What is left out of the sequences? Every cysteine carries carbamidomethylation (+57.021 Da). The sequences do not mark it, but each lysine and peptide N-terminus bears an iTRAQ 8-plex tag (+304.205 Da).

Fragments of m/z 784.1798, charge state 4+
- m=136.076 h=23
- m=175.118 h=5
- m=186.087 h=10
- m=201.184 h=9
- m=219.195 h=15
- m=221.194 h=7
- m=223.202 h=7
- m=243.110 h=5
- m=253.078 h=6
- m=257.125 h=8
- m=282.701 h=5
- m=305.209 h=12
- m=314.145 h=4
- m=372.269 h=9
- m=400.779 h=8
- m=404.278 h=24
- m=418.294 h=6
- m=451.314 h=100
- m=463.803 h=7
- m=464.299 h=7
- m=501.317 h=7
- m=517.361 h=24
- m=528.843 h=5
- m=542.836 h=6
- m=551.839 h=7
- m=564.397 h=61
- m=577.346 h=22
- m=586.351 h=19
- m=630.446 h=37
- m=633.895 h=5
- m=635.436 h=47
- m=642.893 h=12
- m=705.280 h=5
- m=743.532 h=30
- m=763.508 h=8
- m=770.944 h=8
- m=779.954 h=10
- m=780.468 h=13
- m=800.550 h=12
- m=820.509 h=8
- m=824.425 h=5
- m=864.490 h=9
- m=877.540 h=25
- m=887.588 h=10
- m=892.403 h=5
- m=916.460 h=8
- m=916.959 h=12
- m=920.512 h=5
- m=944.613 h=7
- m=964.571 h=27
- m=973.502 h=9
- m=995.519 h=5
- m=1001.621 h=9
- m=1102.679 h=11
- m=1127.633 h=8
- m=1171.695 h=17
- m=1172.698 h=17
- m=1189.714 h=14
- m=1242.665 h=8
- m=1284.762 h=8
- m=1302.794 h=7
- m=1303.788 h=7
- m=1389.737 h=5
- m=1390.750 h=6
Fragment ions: 136.076 -> immonium Y; 186.087 -> int GQ; 243.110 -> int GGQ; 257.125 -> int GQA; 282.701 -> y2++; 314.145 -> int GQAG; 404.278 -> b1; 451.314 -> y1; 517.361 -> b2; 564.397 -> y2; 630.446 -> b3; 635.436 -> y3; 743.532 -> b4; 763.508 -> y4; 800.550 -> b5; 820.509 -> y5; 877.540 -> y6; 887.588 -> b6; 916.460 -> y15++; 916.959 -> y15++ isotope; 944.613 -> b7; 964.571 -> y7; 1001.621 -> b8; 1102.679 -> b9; 1127.633 -> y8; 1171.695 -> b10-H2O; 1172.698 -> b10-H2O isotope; 1189.714 -> b10; 1242.665 -> y9; 1284.762 -> b11-H2O; 1302.794 -> b11; 1303.788 -> b11 isotope; 1389.737 -> y10; 1390.750 -> y10 isotope
Peptide matches:
#1 VLLLGSGGTSIGQAGEFDYSGGQAIK (prob. 99%)
Modified residues: only the fixed ones; Theoretical neutral mass: 3132.6917 Da; Precursor mass error: -0.5 ppm; Explained intensity: 71%; Backbone bonds with an ion: 21 of 25; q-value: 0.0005; Source protein: Carbamoyl phosphate synthase arginine-specific large chain (PHATRDRAFT_24195, B7GEG8); Protein positions: 377-402; Observed mass: 3132.690 Da

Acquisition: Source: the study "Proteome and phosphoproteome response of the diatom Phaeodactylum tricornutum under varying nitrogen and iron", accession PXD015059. Source species: Phaeodactylum tricornutum. Conditions of this sample: material: cells. Peptides were generated by digestion with trypsin. The mass spectrometer used for acquisition was LTQ Orbitrap Velos.